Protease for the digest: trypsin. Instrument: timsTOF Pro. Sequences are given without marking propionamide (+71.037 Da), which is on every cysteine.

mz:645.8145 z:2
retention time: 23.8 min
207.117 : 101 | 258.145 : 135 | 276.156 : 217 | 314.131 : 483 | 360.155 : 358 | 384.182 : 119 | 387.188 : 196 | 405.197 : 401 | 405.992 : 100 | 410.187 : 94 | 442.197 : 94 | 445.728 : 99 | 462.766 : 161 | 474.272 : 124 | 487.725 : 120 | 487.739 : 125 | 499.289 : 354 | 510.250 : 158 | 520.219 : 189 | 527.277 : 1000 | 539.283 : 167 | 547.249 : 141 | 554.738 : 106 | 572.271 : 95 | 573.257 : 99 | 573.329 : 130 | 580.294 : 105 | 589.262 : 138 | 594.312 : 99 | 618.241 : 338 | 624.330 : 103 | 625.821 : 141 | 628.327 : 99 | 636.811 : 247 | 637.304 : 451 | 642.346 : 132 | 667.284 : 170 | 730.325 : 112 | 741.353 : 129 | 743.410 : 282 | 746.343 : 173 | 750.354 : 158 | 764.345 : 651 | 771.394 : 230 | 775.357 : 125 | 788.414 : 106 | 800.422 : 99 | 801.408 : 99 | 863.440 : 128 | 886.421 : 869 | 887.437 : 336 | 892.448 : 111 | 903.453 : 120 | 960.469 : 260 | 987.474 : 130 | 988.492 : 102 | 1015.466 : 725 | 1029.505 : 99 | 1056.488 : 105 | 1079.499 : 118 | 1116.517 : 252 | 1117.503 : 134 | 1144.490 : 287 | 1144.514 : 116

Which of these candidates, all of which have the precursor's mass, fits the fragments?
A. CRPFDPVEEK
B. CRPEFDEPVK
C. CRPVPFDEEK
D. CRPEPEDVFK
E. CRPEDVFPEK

Answer: C (CRPVPFDEEK).

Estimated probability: 0.99
Annotation: y2 = 276.156, y3 = 405.197, y4 = 520.219, y5 = 667.284, y6 = 764.345, y8 = 960.469, b4 = 527.277, b5 = 624.330, b6 = 771.394, b7 = 886.421, b8 = 1015.466, b9 = 1144.514, y2-H2O = 258.145, y3-H2O = 387.188, y6-H2O = 746.343, b2-NH3 = 314.131, b4-NH3 = 510.250, a8 = 987.474, a9 = 1116.517, precursor-H2O^2 = 636.811, precursor-NH3^2 = 637.304, PFD internal = 360.155, PFDEE internal = 618.241